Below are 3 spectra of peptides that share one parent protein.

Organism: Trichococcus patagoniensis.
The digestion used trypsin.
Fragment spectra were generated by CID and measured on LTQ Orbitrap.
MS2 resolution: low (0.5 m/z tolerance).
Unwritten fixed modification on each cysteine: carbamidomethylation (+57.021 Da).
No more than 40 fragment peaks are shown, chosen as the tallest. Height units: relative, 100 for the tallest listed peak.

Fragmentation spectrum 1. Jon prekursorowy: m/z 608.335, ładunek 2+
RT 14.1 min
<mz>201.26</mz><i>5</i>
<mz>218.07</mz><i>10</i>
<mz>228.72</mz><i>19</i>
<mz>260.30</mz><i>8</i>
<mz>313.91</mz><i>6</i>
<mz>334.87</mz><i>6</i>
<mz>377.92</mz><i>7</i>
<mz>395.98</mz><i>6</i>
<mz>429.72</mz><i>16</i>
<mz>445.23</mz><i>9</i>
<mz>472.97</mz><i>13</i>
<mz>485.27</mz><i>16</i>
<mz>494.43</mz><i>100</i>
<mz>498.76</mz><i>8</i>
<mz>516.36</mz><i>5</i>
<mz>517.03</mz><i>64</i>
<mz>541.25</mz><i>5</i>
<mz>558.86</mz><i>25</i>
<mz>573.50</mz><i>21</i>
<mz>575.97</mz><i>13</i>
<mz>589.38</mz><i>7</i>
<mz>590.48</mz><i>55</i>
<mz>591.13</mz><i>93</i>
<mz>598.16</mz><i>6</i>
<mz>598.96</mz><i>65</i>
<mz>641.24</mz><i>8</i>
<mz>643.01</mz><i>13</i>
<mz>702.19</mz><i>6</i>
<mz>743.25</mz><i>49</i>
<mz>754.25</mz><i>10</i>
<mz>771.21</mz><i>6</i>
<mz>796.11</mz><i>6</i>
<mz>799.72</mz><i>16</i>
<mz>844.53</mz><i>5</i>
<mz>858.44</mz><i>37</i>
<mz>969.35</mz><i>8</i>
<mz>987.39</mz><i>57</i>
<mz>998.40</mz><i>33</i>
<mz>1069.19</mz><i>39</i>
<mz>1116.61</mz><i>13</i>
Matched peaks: y2 +AK 218.07, y5 +GAV 445.23, y6 +K 573.50, y8 +GL 743.25, y9 +D 858.44, y9++ 429.72, y10 +E 987.39, y10++ 494.43, y11 +E 1116.61, y11++ 558.86, b4 472.97, b6 +GL 643.01, b7 +K 771.21, b10 +GAV 998.40, b11 +A 1069.19, y10-H2O 969.35, y10-H2O++ 485.27, b7-NH3 754.25, p-H2O++ 598.96
Match: VEEDGLKGAVAK [99%]

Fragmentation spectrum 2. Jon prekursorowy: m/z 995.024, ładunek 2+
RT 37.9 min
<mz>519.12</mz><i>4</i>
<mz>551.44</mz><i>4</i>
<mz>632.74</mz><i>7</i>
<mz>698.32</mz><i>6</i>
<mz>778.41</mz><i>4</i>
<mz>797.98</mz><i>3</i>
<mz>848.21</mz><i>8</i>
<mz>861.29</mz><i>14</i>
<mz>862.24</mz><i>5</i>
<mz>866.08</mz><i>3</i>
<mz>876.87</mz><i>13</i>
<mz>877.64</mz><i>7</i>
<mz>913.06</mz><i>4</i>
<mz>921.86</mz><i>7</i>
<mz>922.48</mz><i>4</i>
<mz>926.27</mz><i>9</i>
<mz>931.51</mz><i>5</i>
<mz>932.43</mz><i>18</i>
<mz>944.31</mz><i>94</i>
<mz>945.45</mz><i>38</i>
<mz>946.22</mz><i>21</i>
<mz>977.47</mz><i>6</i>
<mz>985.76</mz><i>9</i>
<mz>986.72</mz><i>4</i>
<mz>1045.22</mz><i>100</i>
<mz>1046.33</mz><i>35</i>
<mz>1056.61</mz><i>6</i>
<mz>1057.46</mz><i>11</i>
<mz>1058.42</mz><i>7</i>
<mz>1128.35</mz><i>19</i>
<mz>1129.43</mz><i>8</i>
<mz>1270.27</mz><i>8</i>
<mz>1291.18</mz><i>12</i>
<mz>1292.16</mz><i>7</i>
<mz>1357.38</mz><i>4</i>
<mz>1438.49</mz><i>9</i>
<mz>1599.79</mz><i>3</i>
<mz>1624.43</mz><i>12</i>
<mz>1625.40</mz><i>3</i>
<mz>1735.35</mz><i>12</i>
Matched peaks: y8 944.31, y9 +L 1057.46, y10 +A 1128.35, y12 +FY 1438.49, y14 +GE 1624.43, y15++ +Q 876.87, b6 698.32, b7 +Y 861.29, b8 +A 932.43, b9 +L 1045.22, b11 +PQ 1270.27, b12 +S 1357.38, b15++ +PQL 848.21, b16++ +F 921.86, y8-H2O 926.27, p-H2O++ 985.76, b7 iso1 862.24, y8 iso1 945.45, b9 iso1 1046.33, y9 iso1 1058.42, y10 iso1 1129.43, y14 iso1 1625.40
Match: VHQGEFYALPQSPQLFK [99%]

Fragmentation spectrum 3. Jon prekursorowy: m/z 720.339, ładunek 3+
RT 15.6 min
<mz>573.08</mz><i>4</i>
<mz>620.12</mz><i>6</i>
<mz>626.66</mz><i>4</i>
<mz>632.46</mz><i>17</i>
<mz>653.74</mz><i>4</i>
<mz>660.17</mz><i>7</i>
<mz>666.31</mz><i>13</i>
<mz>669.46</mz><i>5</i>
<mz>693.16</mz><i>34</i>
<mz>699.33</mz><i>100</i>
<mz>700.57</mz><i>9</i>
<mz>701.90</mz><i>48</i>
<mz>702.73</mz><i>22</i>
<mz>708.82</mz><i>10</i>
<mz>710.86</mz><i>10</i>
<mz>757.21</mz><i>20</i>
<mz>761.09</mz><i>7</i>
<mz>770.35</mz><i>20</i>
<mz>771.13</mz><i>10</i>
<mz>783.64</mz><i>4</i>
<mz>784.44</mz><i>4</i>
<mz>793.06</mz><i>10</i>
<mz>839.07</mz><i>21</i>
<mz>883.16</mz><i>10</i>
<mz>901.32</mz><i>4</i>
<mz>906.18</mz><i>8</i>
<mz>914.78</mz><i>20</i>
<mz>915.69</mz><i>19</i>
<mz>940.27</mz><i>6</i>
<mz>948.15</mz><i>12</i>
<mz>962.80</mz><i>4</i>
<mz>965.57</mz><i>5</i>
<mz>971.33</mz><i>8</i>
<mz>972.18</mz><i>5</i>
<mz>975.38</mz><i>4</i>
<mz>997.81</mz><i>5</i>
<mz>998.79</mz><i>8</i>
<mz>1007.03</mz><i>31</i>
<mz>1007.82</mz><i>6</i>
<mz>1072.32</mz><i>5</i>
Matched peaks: y8 901.32, y12++ 701.90, y13++ +H 770.35, y14++ +H 839.07, y16++ +AM[+15.9949] 948.15, y16+++ 632.46, b5 620.12, b6 +H 757.21, b13++ 793.06, b15++ +ED 914.78, b16++ +L 971.33, b17++ +A 1007.03
Match: YTAM[+15.9949]HHPFTRPNDEDLAK [99%]

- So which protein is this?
  Aspartate--tRNA ligase (aspS, A0A2T5IKC0).

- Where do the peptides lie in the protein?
  VHQGEFYALPQSPQLFK (187-203), VEEDGLKGAVAK (360-371), YTAMHHPFTRPNDEDLAK (445-462).

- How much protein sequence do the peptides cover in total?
  8% coverage, from 47 of 588 residues.